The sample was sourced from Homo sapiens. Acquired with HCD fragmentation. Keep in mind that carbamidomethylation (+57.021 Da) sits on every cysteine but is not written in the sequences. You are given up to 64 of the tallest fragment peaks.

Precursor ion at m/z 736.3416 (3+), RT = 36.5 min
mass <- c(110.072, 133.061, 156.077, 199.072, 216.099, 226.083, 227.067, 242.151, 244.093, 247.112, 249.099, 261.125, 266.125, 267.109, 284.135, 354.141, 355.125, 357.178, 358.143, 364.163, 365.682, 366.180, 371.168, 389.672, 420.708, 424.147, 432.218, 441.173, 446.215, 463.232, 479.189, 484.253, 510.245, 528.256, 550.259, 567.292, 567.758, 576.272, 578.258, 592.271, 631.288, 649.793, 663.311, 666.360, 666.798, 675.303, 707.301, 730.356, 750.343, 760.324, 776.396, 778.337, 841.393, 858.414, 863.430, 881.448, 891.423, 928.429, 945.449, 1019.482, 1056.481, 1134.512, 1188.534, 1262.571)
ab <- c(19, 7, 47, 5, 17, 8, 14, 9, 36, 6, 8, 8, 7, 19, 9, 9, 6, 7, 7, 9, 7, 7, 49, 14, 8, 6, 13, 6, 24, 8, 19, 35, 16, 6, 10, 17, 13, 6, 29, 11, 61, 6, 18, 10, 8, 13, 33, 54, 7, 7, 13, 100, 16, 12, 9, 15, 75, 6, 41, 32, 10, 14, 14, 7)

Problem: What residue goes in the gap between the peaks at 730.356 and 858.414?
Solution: The spacing comes out at 128.058. That corresponds to glutamine (Q), residue mass 128.059.

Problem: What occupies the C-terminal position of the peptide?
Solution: Histidine, H.

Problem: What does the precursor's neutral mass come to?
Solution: 2206.003 Da, obtained as 3 × (m/z − 1.00728).

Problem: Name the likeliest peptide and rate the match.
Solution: DPEHVEALQDQSQVM(+15.99)LSQH, probability 99%

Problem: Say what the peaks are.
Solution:
b(7): 778.337
b(8): 891.423
y(5): 631.288
y(6): 730.356
y(3): 371.168
y(1): 156.077
y(8): 945.449
internal QD: 244.093
y(4): 484.253
b(6): 707.301
b(9): 1019.482
b(5): 578.258
b(8)++: 446.215
imm H: 110.072
y(2)-NH3: 267.109
b(4): 479.189
internal PEHVEA: 663.311
y(5)-CH4SO: 567.292
internal QS: 216.099
b(9)++: 510.245
y(7)-NH3: 841.393
y(8)-CH4SO: 881.448
b(7)++: 389.672
b(10): 1134.512
y(10): 1188.534
b(10)++: 567.758
b(12)++: 675.303
y(7): 858.414
internal PEHVE: 592.271
y(9)-NH3: 1056.481
y(6)-CH4SO: 666.360
a(5): 550.259
internal LQ: 242.151
y(2): 284.135
y(3)-NH3: 354.141
internal PEH: 364.163
a(8): 863.430
y(7)-H2O++: 420.708
internal M(+15.99)L: 261.125
internal PEHV: 463.232
a(7): 750.343
internal EHV: 366.180
y(2)-H2O: 266.125
b(11): 1262.571
internal LQD: 357.178
y(6)++: 365.682
b(7)-H2O: 760.324
internal VM(+15.99): 247.112
y(8)-NH3: 928.429
y(11)-H2O++: 649.793
y(9)-H2O++: 528.256

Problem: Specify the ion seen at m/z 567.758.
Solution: The ion observed at m/z 567.758 is b(10)++. It represents the first 10 residues (DPEHVEALQD), charge 2+.